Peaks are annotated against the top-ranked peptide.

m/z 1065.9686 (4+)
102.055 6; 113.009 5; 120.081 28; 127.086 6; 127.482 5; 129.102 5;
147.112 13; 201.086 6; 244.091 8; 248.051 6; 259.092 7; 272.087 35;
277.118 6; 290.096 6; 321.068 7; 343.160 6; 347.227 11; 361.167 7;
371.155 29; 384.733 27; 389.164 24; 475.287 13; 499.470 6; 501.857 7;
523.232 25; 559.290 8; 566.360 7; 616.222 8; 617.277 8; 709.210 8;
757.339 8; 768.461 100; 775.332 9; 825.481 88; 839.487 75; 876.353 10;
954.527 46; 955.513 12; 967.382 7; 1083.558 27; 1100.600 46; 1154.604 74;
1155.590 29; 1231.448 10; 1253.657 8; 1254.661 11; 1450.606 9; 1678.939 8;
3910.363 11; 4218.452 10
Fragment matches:
147.112: y1 +K
347.227: y3 +SL
475.287: y4 +Q
768.461: y7 +PPV
384.733: y7++
825.481: y8 +G
954.527: y9 +E
1083.558: y10 +E
1154.604: y11 +A
1253.657: y12 +V
290.096: b3 +DSS
389.164: b4 +V
617.277: b6 +LD
775.332: b8 +GT
129.102: y1-H2O
272.087: b3-H2O
371.155: b4-H2O
757.339: b8-H2O
201.086: internal EA
244.091: internal QD
259.092: internal EE
277.118: internal FE
343.160: internal DQV
102.055: Imm-E
120.081: Imm-F
1254.661: y12 13C
Proposed sequence: DSSVLDGTDSQTGNDEEAFDFFEEQDQVAEEGPPVQSLK with an M+1 precursor
Est. probability: 0.70
Also possible: DSSVLDGTDSQTGN(deam)DEEAFDFFEEQDQVAEEGPPVQSLK, probability 0.05; anything else, probability 0.25

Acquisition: The sample material stems from Homo sapiens. Sample conditions: fraction: 07. Protease: trypsin. The method of fragmentation was HCD.